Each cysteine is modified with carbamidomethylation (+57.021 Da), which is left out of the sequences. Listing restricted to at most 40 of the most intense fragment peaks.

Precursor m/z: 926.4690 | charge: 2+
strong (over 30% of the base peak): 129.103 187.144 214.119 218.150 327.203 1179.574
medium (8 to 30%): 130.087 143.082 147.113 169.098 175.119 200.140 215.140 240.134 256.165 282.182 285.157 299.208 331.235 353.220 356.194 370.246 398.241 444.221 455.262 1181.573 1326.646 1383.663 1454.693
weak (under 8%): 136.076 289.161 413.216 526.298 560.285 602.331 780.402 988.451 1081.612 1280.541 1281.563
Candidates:
1) AAALAAGFPNTSGAYSLNR: confident
Monoisotopic mass: 1850.9275 Da
Mass error: -2.2 ppm
Bond coverage: 10 of 18
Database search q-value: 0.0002
Precursor neutral mass: 1850.923 Da
Stretches of unproven order: P9-S12, G13-L17
Fragment ions: y1 +R (175.119), y2 +N (289.161), y7 (780.402), y11 (1179.574), y12 +F (1326.646), y13 +G (1383.663), y14 +A (1454.693), b2 +AA (143.082), b3 +A (214.119), b4 +L (327.203), b5 +A (398.241), b7 +AG (526.298), a4 (299.208), a5 (370.246), internal AAL (256.165), imm. Y (136.076)

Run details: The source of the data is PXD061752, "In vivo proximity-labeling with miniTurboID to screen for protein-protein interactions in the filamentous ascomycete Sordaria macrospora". The sample under study is from Sordaria macrospora. Conditions of this sample: material: mycelium, biotin affinity-enriched proteins; medium: Biomalt maize medium. Proteolytic enzyme: trypsin. The measurements were made on Q Exactive HF. The software merged each recognised isotope cluster into one peak at charge 1.